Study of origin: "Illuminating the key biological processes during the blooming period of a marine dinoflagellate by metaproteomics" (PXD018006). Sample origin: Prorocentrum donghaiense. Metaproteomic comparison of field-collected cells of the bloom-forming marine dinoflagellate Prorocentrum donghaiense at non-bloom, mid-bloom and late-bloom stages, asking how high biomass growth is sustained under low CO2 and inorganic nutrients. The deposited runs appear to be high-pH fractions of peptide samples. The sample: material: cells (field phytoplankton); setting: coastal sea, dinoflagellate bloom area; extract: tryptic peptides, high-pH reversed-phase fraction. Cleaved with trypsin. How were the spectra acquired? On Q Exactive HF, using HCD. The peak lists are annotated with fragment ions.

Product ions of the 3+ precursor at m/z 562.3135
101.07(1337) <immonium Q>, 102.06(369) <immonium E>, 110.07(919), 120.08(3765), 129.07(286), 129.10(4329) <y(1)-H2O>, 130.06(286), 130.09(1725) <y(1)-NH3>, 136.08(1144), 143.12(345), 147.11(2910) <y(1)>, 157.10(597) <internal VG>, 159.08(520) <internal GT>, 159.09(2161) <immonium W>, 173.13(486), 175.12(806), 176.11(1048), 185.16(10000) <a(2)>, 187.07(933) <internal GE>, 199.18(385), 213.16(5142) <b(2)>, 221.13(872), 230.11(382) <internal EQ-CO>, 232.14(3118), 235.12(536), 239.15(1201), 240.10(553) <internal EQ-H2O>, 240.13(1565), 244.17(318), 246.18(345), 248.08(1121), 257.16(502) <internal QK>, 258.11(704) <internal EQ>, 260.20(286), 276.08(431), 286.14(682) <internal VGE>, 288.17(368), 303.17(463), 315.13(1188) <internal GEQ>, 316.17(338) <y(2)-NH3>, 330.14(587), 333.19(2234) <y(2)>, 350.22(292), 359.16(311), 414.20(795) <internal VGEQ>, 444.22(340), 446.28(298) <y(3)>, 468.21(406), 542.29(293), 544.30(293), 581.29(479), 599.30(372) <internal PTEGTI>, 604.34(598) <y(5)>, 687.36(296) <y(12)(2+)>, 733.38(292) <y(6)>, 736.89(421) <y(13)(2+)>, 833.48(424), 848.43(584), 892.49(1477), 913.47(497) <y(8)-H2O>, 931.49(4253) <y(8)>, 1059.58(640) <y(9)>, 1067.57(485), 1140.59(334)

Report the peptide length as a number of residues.
It contains 15 residues.

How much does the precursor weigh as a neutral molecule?
M = (m/z − 1.00728) × 3 = 1683.919 Da.

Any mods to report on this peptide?
No modifications to list.

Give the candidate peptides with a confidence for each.
VLVGEQKPTEGTIWK, 0.99